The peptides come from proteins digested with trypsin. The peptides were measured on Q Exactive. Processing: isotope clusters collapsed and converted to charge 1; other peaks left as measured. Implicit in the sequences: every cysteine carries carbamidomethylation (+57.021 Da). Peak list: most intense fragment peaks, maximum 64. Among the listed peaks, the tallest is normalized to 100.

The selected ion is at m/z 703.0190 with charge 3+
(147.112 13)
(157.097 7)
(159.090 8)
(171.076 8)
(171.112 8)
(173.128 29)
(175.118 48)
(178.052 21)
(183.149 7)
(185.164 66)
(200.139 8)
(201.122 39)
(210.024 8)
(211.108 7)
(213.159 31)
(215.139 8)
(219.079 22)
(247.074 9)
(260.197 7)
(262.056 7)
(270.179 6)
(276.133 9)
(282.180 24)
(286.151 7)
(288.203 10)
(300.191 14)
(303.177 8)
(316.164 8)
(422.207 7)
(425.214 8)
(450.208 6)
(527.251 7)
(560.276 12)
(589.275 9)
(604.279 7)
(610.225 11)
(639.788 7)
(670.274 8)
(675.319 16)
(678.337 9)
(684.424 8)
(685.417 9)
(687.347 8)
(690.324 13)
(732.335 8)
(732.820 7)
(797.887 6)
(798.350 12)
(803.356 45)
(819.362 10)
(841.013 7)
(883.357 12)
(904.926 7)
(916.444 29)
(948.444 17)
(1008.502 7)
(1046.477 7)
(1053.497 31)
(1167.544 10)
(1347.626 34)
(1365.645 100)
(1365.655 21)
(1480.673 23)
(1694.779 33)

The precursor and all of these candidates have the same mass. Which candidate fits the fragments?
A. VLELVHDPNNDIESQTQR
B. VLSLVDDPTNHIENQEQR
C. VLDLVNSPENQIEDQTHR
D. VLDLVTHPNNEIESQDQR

B: VLSLVDDPTNHIENQEQR. Matching the b and y ions to the spectrum gives 3 for A, 14 for B, 2 for C and 3 for D.

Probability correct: 99%
Interpreted peaks:
  175.118 y1
  303.177 y2
  560.276 y4
  803.356 y6
  916.444 y7
  1053.497 y8
  527.251 y8^2
  1167.544 y9
  1365.655 y11
  1480.673 y12
  798.350 y13^2
  1694.779 y14
  213.159 b2
  300.191 b3
  286.151 y2-17
  450.208 y7-17^2
  1347.626 y11-18
  732.335 y12-17^2
  282.180 b3-18
  185.164 a2
  173.128 internal-LS-28
  201.122 internal-LS